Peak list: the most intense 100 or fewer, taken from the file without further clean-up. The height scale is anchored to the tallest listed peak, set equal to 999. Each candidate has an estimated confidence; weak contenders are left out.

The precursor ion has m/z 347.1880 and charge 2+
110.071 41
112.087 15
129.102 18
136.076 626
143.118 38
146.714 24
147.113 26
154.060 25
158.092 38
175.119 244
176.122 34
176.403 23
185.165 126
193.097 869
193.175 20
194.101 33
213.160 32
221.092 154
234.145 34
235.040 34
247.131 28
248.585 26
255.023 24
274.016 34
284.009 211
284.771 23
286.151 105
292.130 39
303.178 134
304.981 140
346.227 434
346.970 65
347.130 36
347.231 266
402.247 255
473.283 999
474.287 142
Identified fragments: 175.119 -> y1 +R, 303.178 -> y2 +Q, 402.247 -> y3 +V, 473.283 -> y4 +A, 221.092 -> b2 +GY, 292.130 -> b3 +A, 158.092 -> y1-NH3, 286.151 -> y2-NH3, 193.097 -> a2, 112.087 -> imm R-NH3, 136.076 -> imm Y, 176.122 -> y1 13C, 194.101 -> a2 13C, 474.287 -> y4 13C
Putative peptide: GYAVQR
Estimated confidence: 0.85
Mods: none
Precursor neutral mass: 692.361 Da

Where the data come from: The sample was sourced from Homo sapiens. Proteolytic enzyme: trypsin. Fragmented by HCD.